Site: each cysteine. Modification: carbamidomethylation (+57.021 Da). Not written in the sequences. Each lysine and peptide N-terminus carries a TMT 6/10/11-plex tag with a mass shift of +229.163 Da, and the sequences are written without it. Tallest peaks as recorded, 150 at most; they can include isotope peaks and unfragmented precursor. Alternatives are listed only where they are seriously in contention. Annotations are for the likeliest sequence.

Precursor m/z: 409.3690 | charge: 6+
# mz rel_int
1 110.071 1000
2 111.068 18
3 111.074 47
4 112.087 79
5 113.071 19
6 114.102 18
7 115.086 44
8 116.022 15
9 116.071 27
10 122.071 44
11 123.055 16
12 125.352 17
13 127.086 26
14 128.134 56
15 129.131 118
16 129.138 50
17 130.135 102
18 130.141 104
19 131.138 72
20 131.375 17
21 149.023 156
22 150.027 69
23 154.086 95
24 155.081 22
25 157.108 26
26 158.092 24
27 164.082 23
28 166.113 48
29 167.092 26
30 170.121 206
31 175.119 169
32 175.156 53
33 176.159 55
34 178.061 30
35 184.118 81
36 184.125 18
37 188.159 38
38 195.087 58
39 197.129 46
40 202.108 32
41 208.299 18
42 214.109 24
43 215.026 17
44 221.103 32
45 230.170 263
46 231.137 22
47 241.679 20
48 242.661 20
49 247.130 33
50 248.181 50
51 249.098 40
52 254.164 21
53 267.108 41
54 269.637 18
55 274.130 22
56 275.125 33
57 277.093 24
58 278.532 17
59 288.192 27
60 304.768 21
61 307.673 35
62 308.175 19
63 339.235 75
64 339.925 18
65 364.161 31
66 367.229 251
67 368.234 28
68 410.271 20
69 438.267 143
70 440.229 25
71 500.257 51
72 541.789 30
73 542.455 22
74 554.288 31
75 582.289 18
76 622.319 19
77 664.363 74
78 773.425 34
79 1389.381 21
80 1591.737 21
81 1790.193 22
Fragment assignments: 110.07 (imm. H), 111.07 (imm. H isotope), 112.09 (imm. R-NH3), 127.09 (internal PG-CO), 128.13 (reporter ion), 129.13 (reporter ion), 129.14 (reporter ion), 130.14 (reporter ion), 130.14 (reporter ion), 131.14 (reporter ion), 155.08 (internal PG), 157.11 (y1-H2O), 158.09 (y1-NH3), 166.11 (y2^2+), 167.09 (internal GH-CO), 175.12 (y1), 184.12 (b1^2+), 195.09 (internal GH), 230.17 (whole tag), 247.13 (internal HH-CO), 249.10 (internal EH-H2O), 267.11 (internal EH), 275.13 (internal HH), 307.67 (y5^2+), 308.18 (y5^2+ isotope), 339.24 (a1), 364.16 (internal PEH), 367.23 (b1), 368.23 (b1 isotope), 438.27 (b2), 500.26 (y4-NH3), 664.36 (b4)
First choice: HAPEHHPGHGDRLS[+79.9663]PGERR
P(correct): 0.90
Modifications: phosphorylation on S14 | Precursor mass error: +1.4 ppm | Bonds covered: 6 of 18 | From protein: Ubiquitin carboxyl-terminal hydrolase 42 (USP42, Q9H9J4) | Species: Homo sapiens | Observed mass: 2450.170 Da

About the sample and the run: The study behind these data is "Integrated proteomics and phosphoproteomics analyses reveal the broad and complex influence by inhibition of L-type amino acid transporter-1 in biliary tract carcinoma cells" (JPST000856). The sample is from Homo sapiens. Sample details: strain: KKU-100; material: biliary tract cancer cells; extract: IMAC phosphopeptide enrichment. enzyme=trypsin. Instrument | Q Exactive.